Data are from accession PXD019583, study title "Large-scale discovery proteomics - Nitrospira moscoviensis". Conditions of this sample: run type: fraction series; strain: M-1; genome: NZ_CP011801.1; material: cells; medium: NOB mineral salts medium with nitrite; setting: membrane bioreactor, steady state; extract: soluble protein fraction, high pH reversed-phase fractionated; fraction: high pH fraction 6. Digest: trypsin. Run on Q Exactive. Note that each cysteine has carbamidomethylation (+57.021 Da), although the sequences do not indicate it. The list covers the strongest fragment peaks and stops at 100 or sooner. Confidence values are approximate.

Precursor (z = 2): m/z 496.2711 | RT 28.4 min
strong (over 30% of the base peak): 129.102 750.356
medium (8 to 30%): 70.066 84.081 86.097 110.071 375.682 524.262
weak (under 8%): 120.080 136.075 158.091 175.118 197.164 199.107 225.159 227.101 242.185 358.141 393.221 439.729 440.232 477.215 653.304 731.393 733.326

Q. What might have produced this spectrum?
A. LKPEMFAR, secure, 99%

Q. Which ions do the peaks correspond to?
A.
* 175.118 = y_1
* 393.221 = y_3
* 524.262 = y_4
* 653.304 = y_5
* 750.356 = y_6
* 375.682 = y_6++
* 439.729 = y_7++
* 242.185 = b_2
* 158.091 = y_1-NH3
* 733.326 = y_6-NH3
* 225.159 = b_2-NH3
* 199.107 = int. PE-CO
* 227.101 = int. PE
* 358.141 = int. PEM
* 70.066 = imm. P
* 84.081 = imm. K-NH3
* 86.097 = imm. L/I
* 120.080 = imm. F

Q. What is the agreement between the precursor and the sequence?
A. That is an error of -4.5 ppm, since the calculated m/z is 496.2733.

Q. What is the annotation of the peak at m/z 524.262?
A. At m/z 524.262 the ion is y_4, which denotes the last 4 residues (MFAR), charge 1+.

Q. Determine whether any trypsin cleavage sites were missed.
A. Zero.